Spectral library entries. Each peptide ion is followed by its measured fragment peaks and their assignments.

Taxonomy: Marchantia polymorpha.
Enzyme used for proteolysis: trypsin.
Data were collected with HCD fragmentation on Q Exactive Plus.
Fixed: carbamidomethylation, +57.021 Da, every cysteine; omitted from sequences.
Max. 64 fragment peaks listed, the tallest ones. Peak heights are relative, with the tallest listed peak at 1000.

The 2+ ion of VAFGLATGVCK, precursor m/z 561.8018
{101.071, 76}
{102.055, 82}
{110.071, 61}
{120.081, 1000} <imm(F)>
{129.102, 233} <y1-H2O>
{130.064, 43}
{130.086, 80} <y1-NH3>
{136.075, 169}
{143.118, 514} <a2>
{147.112, 261} <y1>
{155.117, 55}
{157.133, 243} <LA-CO internal>
{159.076, 63} <TG internal>
{169.134, 41}
{171.112, 504} <b2>
{173.128, 57}
{175.119, 154}
{180.101, 47}
{183.112, 52}
{185.128, 96} <LA internal>
{185.164, 68}
{187.143, 184}
{191.118, 106} <AF-CO internal>
{201.123, 82}
{203.121, 86}
{205.096, 140} <FG internal>
{210.792, 42}
{211.107, 44}
{215.138, 69}
{219.113, 45} <AF internal>
{229.118, 43}
{231.115, 145}
{273.159, 57}
{276.135, 55} <AFG internal>
{289.133, 44} <y2-H2O>
{307.142, 268} <y2>
{318.180, 91} <b3>
{330.182, 50}
{361.221, 83}
{389.217, 85} <AFGL internal>
{406.209, 50} <y3>
{463.235, 211} <y4>
{476.748, 113} <y9++>
{489.218, 42}
{521.768, 42}
{530.282, 53}
{551.301, 42}
{564.279, 316} <y5>
{635.316, 519} <y6>
{636.310, 46}
{679.282, 120}
{683.008, 43}
{748.399, 177} <y7>
{777.422, 47}
{792.366, 91}
{805.425, 527} <y8>
{806.414, 110}
{891.430, 124}
{923.490, 43}
{937.505, 201}
{938.494, 82}
{952.490, 428} <y9>
{976.487, 46} <b10>
{1023.522, 139} <y10>
How sure: firm

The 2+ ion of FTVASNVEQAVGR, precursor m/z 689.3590
{106.603, 29}
{106.610, 53}
{114.504, 52}
{120.081, 350} <imm(F)>
{129.102, 34}
{143.118, 58} <VA-CO internal>
{171.112, 107} <VA internal>
{173.128, 81} <TV-CO internal>
{175.118, 73} <y1>
{176.107, 203}
{199.180, 128}
{201.123, 97} <TV internal>
{203.118, 34}
{221.128, 406} <a2>
{227.175, 40}
{231.112, 602} <b2-H2O>
{231.135, 30}
{232.140, 330} <y2>
{249.123, 374} <b2>
{258.144, 49} <VAS internal>
{272.160, 74} <TVA internal>
{273.119, 32} <ASN internal>
{285.159, 38}
{302.185, 30}
{330.180, 480} <y6++>
{331.212, 99}
{348.190, 104} <b3>
{372.188, 54} <VASN internal>
{389.182, 30}
{391.237, 34}
{401.218, 31} <b4-H2O>
{402.245, 128} <y4>
{419.228, 70} <b4>
{471.253, 31}
{488.250, 30} <b5-H2O>
{515.768, 27} <y10++>
{530.304, 209} <y5>
{556.295, 31} <y11-H2O++>
{556.791, 46} <y11-NH3++>
{582.813, 42}
{585.267, 41}
{602.291, 35} <b6-H2O>
{603.278, 33} <b6-NH3>
{659.345, 595} <y6>
{661.364, 30}
{662.368, 60}
{663.377, 74}
{719.369, 30} <b7>
{758.415, 271} <y7>
{827.424, 32}
{855.422, 41} <y8-NH3>
{872.457, 386} <y8>
{907.476, 31}
{941.468, 43}
{942.461, 53} <y9-NH3>
{959.488, 1000} <y9>
{1012.506, 41} <y10-H2O>
{1013.494, 76} <y10-NH3>
{1030.525, 972} <y10>
{1112.557, 31} <y11-NH3>
{1129.593, 434} <y11>
{1149.562, 94}
{1150.565, 137}
{1230.630, 49} <y12>
How sure: firm